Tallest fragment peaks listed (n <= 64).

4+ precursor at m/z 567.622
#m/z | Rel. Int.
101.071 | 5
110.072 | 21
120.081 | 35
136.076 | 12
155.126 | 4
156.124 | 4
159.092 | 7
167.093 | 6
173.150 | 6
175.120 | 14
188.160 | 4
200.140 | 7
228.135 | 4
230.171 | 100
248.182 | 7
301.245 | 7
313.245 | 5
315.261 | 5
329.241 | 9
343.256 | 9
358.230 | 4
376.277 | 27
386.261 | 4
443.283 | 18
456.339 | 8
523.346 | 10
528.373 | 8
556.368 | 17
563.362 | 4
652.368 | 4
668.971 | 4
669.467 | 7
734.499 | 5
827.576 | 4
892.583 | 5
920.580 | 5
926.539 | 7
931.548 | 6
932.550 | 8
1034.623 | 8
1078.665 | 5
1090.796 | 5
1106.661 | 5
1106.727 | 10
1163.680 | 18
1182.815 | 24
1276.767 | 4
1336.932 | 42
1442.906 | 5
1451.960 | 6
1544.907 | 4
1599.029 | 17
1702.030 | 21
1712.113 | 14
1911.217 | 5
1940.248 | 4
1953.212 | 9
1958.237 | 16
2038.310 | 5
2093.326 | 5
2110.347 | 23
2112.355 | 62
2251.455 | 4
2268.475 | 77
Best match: [TMT6plex]-VNILFDFVK[TMT6plex]K[TMT6plex]K[TMT6plex]
Confidence: near certain
PTMs: a TMT 6/10/11-plex tag on the N-terminus, a TMT 6/10/11-plex tag on K9, a TMT 6/10/11-plex tag on K10 and a TMT 6/10/11-plex tag on K11
Elemental formula: C98[13C]16H187N19[15N]4O23
Share of listed intensity explained: 40%
From protein: Eukaryotic translation initiation factor 5 (EIF5, P55010)
Measured neutral mass: 2266.459 Da
Stretches of unproven order: F7-V8
Matched peaks: [(376.277, "y1"), (1090.796, "y3"), (1336.932, "y5"), (668.971, "y5++"), (1451.960, "y6"), (1599.029, "y7"), (1712.113, "y8"), (329.241, "b1"), (443.283, "b2"), (556.368, "b3"), (931.548, "b6"), (301.245, "a1"), (528.373, "a3"), (563.362, "precursor-NH3++++"), (120.081, "F immonium"), (230.171, "cleaved tag"), (669.467, "y5++ iso1")]

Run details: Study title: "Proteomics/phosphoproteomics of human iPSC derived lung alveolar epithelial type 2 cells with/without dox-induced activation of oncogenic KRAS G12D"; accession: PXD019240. The sample is from Homo sapiens. Sample details: strain: iPSC line with NKX2-1 GFP and SFTPC tdTomato reporters; material: iPSC-derived alveolar epithelial type 2 cells; genotype: doxycycline-inducible KRAS G12D in AAVS1; extract: whole proteome; tmt mix: doxycycline vs vehicle. Proteolysis was carried out with trypsin. Instrument: Q Exactive HF-X. Multiply charged fragments may be listed at their singly charged m/z, since the data were charge-deconvoluted.